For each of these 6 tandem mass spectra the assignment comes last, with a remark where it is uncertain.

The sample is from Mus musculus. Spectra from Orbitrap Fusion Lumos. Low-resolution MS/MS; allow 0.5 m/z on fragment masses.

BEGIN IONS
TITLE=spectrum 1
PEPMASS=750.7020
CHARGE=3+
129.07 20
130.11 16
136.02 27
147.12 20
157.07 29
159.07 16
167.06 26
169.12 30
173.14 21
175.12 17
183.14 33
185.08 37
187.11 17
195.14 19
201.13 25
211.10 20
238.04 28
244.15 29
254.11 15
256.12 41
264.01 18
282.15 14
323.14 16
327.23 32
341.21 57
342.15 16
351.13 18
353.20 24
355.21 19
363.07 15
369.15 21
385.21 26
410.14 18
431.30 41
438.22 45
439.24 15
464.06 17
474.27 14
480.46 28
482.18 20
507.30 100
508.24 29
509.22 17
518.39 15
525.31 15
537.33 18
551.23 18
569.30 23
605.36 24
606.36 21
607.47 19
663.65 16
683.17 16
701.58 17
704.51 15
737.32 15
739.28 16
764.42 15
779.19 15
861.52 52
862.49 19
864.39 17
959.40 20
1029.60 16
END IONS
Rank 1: VSSAPIPCPSPSPAPSAVPS[+79.9663]PPK
P(correct): 99%
Modifications: phosphorylation on S20; Formula: C97H157N24O33PS; Share of listed intensity explained: 40%; Bonds covered: 7 of 22
Peak assignments: y1-H2O (129.07) | y1 (147.12) | a2 (159.07) | b2-H2O (169.12) | b2 (187.11) | y2 (244.15) | b3-H2O (256.12) | y3-H2O (323.14) | y3 (341.21) | y4-H3PO4 (410.14) | y9-H3PO4^2 (431.30) | y9^2 (480.46) | y5-H3PO4 (507.30) | b6-H2O (537.33) | y5 (605.36) | y6 (704.51) | b8-H2O (737.32) | y8-H3PO4 (764.42) | y9-H3PO4 (861.52) | y9 (959.40) | y11-H3PO4 (1029.60)

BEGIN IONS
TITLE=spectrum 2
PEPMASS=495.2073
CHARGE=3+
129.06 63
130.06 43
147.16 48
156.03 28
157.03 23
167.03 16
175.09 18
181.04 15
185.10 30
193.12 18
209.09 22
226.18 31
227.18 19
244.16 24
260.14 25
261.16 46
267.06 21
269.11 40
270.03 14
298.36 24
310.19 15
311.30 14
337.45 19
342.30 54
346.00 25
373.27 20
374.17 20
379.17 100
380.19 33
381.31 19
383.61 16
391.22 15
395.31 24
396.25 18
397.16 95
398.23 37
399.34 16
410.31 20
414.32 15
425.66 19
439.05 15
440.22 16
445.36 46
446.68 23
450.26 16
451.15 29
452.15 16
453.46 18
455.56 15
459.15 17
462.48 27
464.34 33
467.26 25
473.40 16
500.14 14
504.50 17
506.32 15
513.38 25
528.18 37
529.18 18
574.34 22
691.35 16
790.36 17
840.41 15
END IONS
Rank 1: HMQMS[+79.9663]SQEALNK
P(correct): 60%
Runners-up: HMQMSS[+79.9663]QEALNK (40%)
The fragments leave the site open.
Peak assignments for the first candidate: y1-H2O (129.06) | y1 (147.16) | y2-NH3 (244.16) | y2 (261.16) | b2 (269.11) | y3 (374.17) | b3-H2O (379.17) | b3-H2O M+1 (380.19) | y7^2 (395.31) | b3 (397.16) | y4 (445.36) | b7^2 (455.56) | b4 (528.18) | y5 (574.34)

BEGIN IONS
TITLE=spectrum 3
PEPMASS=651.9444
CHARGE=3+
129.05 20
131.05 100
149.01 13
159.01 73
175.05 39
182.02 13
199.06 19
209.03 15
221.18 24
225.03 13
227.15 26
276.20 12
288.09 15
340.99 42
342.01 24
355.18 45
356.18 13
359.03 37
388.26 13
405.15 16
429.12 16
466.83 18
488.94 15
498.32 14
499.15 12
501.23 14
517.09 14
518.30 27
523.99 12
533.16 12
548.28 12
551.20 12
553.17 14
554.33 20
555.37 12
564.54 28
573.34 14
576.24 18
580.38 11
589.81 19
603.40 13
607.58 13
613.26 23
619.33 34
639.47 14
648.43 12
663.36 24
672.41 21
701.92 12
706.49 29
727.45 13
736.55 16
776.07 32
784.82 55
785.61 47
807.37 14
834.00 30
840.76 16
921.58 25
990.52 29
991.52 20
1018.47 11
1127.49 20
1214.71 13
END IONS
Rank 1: SAEPEQSHS[+79.9663]NTSTLTER
P(correct): 75%
Runners-up: SAEPEQS[+79.9663]HSNTSTLTER (20%)
The fragments leave the site open.
Peak assignments for the first candidate: a2 (131.05) | b2 (159.01) | y1 (175.05) | b3 (288.09) | y3-NH3 (388.26) | y3 (405.15) | y4-NH3 (501.23) | b9^2 (517.09) | y4 (518.30) | y10^2 (613.26) | y6 (706.49) | y13-H3PO4^2 (736.55) | y7 (807.37) | y14^2 (834.00) | y8 (921.58) | y9-H3PO4 (990.52) | y9-H3PO4 M+1 (991.52) | y10-H3PO4 (1127.49)

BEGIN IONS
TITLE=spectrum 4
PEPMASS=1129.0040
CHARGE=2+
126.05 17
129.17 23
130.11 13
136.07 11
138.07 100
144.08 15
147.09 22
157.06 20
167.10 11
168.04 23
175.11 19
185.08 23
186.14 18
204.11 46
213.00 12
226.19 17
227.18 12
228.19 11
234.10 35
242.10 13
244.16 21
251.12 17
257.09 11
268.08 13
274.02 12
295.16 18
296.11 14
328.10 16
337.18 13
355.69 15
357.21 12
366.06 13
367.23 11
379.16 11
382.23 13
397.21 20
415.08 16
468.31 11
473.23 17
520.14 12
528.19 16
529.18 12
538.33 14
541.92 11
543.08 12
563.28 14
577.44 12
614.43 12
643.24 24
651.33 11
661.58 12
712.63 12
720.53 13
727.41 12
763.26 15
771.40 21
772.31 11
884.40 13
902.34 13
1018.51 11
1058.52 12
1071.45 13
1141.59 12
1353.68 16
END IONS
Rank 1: S[+79.9663]SSSPQHLNVQQLQDMYSK
P(correct): 40%
Runners-up: SSSS[+79.9663]PQHLNVQQLQDMYSK (30%); SSS[+79.9663]SPQHLNVQQLQDMYSK (20%); SS[+79.9663]SSPQHLNVQQLQDMYSK (5%)
The fragments leave the site open.
Peak assignments for the first candidate: y1-H2O (129.17) | imm Y (136.07) | y1 (147.09) | b2-H3PO4 (157.06) | y2 (234.10) | b3-H3PO4 (244.16) | y3-H2O (379.16) | y3 (397.21) | y4 (528.19) | y5 (643.24) | a7 (763.26) | y6 (771.40) | y6 M+1 (772.31) | y7 (884.40) | b9 (1018.51) | y11 (1353.68)

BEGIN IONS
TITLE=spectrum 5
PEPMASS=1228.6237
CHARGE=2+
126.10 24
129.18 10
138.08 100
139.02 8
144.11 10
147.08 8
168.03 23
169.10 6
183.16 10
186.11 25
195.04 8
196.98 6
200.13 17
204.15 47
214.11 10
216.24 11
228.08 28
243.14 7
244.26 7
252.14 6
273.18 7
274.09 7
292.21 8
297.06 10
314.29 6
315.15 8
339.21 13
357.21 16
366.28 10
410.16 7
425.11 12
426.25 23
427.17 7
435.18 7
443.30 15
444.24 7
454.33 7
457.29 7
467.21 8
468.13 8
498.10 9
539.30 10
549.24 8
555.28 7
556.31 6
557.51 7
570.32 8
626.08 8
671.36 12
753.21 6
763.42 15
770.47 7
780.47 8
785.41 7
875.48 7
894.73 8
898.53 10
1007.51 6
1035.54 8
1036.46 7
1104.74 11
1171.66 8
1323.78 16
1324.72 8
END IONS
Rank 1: NLSQIENVHGYVLQS[+79.9663]HISPLK
P(correct): 70%
Runners-up: NLSQIENVHGYVLQSHIS[+79.9663]PLK (30%)
The fragments leave the site open.
Peak assignments for the first candidate: y1-H2O (129.18) | y1 (147.08) | a2 (200.13) | b2 (228.08) | y2-NH3 (243.14) | b3-H2O (297.06) | b3 (315.15) | y3-H2O (339.21) | y3 (357.21) | b4-H2O (425.11) | b4-NH3 or y4-H2O (426.25) | b4 (443.30) | b5-NH3 (539.30) | y5 (557.51) | y7-H3PO4 (763.42) | b8 (898.53) | b9 (1035.54) | y20^2 (1171.66) | y12-H3PO4 (1323.78) | y12-H3PO4 M+1 (1324.72)

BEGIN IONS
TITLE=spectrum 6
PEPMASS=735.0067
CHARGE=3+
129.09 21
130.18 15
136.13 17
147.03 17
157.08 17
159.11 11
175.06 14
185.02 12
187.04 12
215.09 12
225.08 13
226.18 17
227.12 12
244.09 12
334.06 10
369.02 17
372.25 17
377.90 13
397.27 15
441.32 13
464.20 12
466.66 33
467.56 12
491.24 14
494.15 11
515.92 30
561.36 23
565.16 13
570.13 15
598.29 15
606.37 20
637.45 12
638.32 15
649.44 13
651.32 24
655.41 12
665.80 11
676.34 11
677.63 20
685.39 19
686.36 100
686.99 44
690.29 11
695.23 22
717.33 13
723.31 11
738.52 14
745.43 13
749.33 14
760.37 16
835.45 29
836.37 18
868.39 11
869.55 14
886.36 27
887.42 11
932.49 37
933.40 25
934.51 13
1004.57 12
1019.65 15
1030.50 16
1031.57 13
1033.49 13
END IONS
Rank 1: HSTASNSSNLSSPPSPIS[+79.9663]PQK
P(correct): 98%
Modifications: phosphorylation on S18; Formula: C88H144N27O37P; Share of listed intensity explained: 34%; Bonds covered: 11 of 20
Peak assignments: y1-H2O (129.09) | y1 (147.03) | b2 (225.08) | y3 (372.25) | b4 (397.27) | y4-H3PO4 (441.32) | b10-H2O^2 (491.24) | y9^2 (515.92) | b6 (598.29) | y6 (749.33) | y8-H3PO4 (835.45) | y7 (836.37) | b9-H2O (868.39) | b9 (886.36) | b9 M+1 (887.42) | y9-H3PO4 (932.49) | y8 (933.40) | y8 M+1 (934.51) | y9 (1030.50) | y9 M+1 (1031.57) | y20^2 (1033.49)